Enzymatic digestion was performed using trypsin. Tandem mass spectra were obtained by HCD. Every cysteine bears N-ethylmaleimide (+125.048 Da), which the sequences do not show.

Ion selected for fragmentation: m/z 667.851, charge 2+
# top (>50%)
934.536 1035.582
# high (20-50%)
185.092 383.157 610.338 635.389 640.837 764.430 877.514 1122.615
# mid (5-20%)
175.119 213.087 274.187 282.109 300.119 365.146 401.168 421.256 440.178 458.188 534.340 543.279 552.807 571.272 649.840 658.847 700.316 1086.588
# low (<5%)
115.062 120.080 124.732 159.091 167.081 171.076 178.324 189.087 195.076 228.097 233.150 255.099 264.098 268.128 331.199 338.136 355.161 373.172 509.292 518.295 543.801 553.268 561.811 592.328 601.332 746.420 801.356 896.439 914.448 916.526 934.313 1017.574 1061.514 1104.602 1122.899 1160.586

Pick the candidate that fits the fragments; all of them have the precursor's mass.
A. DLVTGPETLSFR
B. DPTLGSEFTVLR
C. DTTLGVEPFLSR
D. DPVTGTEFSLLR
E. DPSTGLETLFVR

DPSTGLETLFVR, choice E. Count of matched b and y ions: 3 for A, 10 for B, 5 for C, 10 for D and 23 for E.

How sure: 99%
Interpreted peaks: F immonium 120.080; int(ST-H2O) 171.076; y1 175.119; a2 185.092; int(ST) 189.087; b2-H2O 195.076; b2 213.087; y2 274.187; b3-H2O 282.109; b3 300.119; a4 373.172; b4-H2O 383.157; b4 401.168; y3 421.256; b5-H2O 440.178; b5 458.188; y9-H2O++ 509.292; y9++ 518.295; y4 534.340; a6 543.279; y10-H2O++ 552.807; b6-H2O 553.268; y10++ 561.811; b6 571.272; y11-H2O++ 601.332; y11++ 610.338; y5 635.389; precursor-H2O++ 658.847; b7 700.316; y6-H2O 746.420; y6 764.430; b8 801.356; y7 877.514; b9-H2O 896.439; b9 914.448; y8-H2O 916.526; y8 934.536; y9-H2O 1017.574; y9 1035.582; b10 1061.514; y10-H2O 1104.602; y10 1122.615; b11 1160.586